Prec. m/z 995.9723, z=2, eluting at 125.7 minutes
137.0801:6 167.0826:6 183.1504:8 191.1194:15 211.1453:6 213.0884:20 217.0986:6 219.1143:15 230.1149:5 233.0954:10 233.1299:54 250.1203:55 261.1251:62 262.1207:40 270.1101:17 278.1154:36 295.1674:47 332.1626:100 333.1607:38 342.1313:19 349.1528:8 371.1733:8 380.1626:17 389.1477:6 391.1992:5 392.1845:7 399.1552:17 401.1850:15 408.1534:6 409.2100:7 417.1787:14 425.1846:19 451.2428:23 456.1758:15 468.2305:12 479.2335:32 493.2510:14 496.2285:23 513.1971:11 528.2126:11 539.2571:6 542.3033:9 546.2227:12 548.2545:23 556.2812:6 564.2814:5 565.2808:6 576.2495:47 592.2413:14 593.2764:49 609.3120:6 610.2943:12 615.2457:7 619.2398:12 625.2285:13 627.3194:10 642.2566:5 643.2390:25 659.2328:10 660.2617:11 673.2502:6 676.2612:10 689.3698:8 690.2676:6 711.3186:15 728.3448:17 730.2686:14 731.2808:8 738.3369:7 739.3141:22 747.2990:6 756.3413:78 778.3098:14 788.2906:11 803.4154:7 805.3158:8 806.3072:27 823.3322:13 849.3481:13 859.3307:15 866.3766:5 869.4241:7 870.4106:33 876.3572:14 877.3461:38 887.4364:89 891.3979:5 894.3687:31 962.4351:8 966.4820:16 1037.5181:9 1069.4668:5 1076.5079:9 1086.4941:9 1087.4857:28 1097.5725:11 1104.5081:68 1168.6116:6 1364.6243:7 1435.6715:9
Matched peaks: int. GPD at 270.1101 | y2 at 295.1674 | int. YAP at 332.1626 | int. AFN at 333.1607 | int. PDE at 342.1313 | int. NYA at 349.1528 | y3-H2O at 391.1992 | y3-NH3 at 392.1845 | int. GPDE at 399.1552 | y3 at 409.2100 | b4 at 417.1787 | int. FNY at 425.1846 | int. PDEN at 456.1758 | int. PYAF at 479.2335 | b5-H2O at 528.2126 | y4-NH3 at 539.2571 | int. PIPYA at 542.3033 | b5 at 546.2227 | y4 at 556.2812 | int. PYAFN at 593.2764 | y5-NH3 at 610.2943 | int. PDENY at 619.2398 | y5 at 627.3194 | b6-H2O at 642.2566 | b6-NH3 at 643.2390 | b6 at 660.2617 | int. PIPYAF at 689.3698 | int. PYAFNY at 756.3413 | b7-H2O at 805.3158 | b7-NH3 at 806.3072 | b7 at 823.3322 | a8 at 866.3766 | y7-NH3 at 870.4106 | b8-H2O at 876.3572 | b8-NH3 at 877.3461 | y7 at 887.4364 | b8 at 894.3687 | a10 at 1076.5079 | b10-H2O at 1086.4941 | b10-NH3 at 1087.4857 | y9 at 1097.5725 | b10 at 1104.5081 | y10 at 1168.6116 | b12 at 1364.6243 | b13 at 1435.6715
Sequence: FGPDENYAPIPYAFNYL (confidence 99%)
Mods: none
Error: +7.6 ppm
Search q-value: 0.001
Source protein: Cuticular protein, putative (IscW_ISCW024407, B7PPI1)
Protein's organism: Ixodes scapularis

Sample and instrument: Species listed for the study: Ixodes scapularis and Oryctolagus cuniculus. Recorded for this sample: extract: urea protein extract, trypsin digest. Cleaved with trypsin. Run on Q Exactive HF.